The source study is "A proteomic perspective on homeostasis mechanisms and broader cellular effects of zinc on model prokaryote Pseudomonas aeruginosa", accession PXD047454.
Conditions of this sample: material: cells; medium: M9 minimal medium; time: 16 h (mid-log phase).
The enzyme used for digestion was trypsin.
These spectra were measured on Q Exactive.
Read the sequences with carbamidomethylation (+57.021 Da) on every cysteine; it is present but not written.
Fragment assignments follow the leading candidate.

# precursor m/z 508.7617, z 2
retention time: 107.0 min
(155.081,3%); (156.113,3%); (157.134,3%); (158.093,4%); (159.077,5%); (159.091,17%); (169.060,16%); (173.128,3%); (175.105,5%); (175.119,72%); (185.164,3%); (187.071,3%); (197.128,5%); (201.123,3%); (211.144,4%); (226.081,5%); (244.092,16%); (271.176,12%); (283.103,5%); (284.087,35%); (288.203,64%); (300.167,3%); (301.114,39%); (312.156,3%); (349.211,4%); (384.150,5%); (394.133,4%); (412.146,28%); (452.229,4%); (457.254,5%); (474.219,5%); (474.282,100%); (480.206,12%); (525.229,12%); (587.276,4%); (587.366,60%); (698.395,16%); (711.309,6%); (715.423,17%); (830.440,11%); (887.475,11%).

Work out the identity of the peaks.
| m/z | ion |
|---|---|
| 175.119 | y(1) +R |
| 288.203 | y(2) +L |
| 474.282 | y(3) +W |
| 587.366 | y(4) +L |
| 715.423 | y(5) +Q |
| 887.475 | y(7) +GD |
| 187.071 | b(2) +EG |
| 158.093 | y(1)-NH3 |
| 271.176 | y(2)-NH3 |
| 457.254 | y(3)-NH3 |
| 698.395 | y(5)-NH3 |
| 169.060 | b(2)-H2O |
| 284.087 | b(3)-H2O |
| 412.146 | b(4)-H2O |
| 525.229 | b(5)-H2O |
| 711.309 | b(6)-H2O |
| 159.077 | a(2) |
| 244.092 | int. DQ |
| 301.114 | int. GDQ |
| 159.091 | immonium W |

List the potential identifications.
EGDQLWLR, probability 99%

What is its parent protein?
Porphobilinogen deaminase (hemC, Q60169), residues 253 to 260.

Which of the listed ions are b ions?
b2.